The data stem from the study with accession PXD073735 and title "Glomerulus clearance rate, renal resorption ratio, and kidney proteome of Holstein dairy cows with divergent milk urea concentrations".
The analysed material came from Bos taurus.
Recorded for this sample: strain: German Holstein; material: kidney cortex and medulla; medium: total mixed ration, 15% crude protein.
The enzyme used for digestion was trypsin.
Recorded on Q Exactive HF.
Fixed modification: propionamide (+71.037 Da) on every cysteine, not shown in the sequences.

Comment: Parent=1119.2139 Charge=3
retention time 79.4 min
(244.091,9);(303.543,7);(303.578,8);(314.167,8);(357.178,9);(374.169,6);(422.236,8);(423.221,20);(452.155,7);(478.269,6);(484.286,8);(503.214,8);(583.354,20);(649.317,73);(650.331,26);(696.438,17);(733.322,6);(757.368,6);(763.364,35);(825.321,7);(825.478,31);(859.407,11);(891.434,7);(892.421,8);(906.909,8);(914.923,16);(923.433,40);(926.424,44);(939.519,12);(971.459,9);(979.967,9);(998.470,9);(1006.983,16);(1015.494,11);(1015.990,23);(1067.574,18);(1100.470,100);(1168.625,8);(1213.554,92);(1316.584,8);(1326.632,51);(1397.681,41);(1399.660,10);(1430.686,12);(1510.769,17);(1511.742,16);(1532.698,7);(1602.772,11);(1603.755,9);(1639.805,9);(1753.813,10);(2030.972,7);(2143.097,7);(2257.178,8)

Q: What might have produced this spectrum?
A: IRVDVLENQTM(ox)DTANELAILCYNPEFEK
P(correct): 99%

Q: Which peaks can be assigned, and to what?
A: 244.09 [int EN], 357.18 [int LEN], 374.17 [int PEF], 423.22 [y3], 452.16 [int CYN], 484.29 [b4], 503.21 [int PEFE], 583.35 [b5], 649.32 [y5], 696.44 [b6], 757.37 [b13-H2O++], 763.36 [y6], 825.48 [b7], 914.92 [b16-NH3++], 923.43 [b16++], 926.42 [y7], 939.52 [b8], 971.46 [b17-NH3++], 979.97 [b17++], 1006.98 [b18-NH3++], 1015.49 [b18++], 1015.99 [b18++ iso1], 1067.57 [b9], 1100.47 [y8], 1168.63 [b10], 1213.55 [y9], 1326.63 [y10], 1397.68 [y11], 1430.69 [b12], 1510.77 [y12], 1602.77 [b14], 1639.81 [y13], 1753.81 [y14], 2143.10 [b19]

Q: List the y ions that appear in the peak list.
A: y3, y5, y6, y7, y8, y9, y10, y11, y12, y13 and y14.